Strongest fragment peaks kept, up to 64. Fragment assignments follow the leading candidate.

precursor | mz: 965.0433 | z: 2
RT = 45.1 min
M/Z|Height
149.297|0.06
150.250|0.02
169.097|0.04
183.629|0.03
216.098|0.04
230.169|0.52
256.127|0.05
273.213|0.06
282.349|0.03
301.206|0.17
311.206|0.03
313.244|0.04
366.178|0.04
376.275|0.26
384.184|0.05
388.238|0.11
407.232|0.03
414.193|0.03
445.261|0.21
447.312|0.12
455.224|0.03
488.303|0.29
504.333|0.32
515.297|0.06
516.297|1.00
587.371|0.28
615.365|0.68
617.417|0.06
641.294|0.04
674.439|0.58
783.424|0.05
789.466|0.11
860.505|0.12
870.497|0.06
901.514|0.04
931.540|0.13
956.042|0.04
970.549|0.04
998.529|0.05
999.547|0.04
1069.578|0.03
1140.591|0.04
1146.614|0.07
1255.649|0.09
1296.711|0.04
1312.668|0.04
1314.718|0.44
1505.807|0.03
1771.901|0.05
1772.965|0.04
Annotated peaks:
376.275	y1 +K(tmt)
447.312	y2 +A
504.333	y3 +G
617.417	y4 +L
674.439	y5 +G
789.466	y6 +D
860.505	y7 +A
931.540	y8 +A
1314.718	y12
301.206	b1 +(tmt)-A
388.238	b2 +S
445.261	b3 +G
516.297	b4 +A
615.365	b5 +V
1069.578	b10
1255.649	b12 +AD
1312.668	b13 +G
1296.711	y12-18
273.213	a1
488.303	a4
587.371	a5
956.042	precursor-18^2
169.097	internal-PA
216.098	internal-SQ
256.127	internal-PAS
455.224	internal-PASQA
230.169	intact tag
First choice: (tmt)-ASGAVPASQAADGLGAK(tmt)
P(correct): 99%
PTMs: a TMT 6/10/11-plex tag on the N-terminus and a TMT 6/10/11-plex tag on K17
Calculated mass: 1928.0733 Da
Mass error: -0.6 ppm
Explained intensity: 86%
Bond coverage: 13 of 16
Measured neutral mass: 1928.072 Da
Order taken from the database: P6-Q9

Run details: Species in the dataset: Homo sapiens and Mus musculus. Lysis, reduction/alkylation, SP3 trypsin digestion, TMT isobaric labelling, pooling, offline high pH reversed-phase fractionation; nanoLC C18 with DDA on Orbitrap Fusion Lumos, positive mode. Proteolysis was carried out with trypsin. MS/MS fragmentation: HCD.